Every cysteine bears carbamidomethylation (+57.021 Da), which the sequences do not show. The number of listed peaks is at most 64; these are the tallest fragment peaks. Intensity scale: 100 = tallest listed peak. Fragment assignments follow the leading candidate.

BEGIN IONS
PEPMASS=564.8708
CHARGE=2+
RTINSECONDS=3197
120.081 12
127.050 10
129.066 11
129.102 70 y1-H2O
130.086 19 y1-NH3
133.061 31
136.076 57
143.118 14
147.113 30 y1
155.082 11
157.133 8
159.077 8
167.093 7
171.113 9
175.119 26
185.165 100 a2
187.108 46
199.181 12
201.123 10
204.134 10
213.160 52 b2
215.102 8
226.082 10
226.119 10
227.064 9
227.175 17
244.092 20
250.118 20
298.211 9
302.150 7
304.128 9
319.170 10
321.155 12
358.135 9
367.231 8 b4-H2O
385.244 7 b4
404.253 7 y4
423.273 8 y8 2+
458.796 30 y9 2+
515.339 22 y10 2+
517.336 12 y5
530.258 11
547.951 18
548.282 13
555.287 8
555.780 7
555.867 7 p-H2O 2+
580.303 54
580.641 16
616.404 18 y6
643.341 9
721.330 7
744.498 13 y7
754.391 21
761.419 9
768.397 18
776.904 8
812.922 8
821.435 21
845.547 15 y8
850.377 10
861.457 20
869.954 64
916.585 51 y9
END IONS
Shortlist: {"VIATKVLGTVK": "50%", "VLATKVLGTVK": "50%"}
Leucine and isoleucine cannot be told apart here.
Neutral mass: 1127.727 Da

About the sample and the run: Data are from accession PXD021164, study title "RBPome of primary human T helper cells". Sampled organism(s): Homo sapiens. Experimental condition: material: CD4+ T helper cells (TH0 culture); treatment: UV crosslinking; extract: oligo-dT RNA interactome capture eluate, RNase treated. Digestion of the proteins employed trypsin. Data were collected with HCD fragmentation on Q Exactive HF.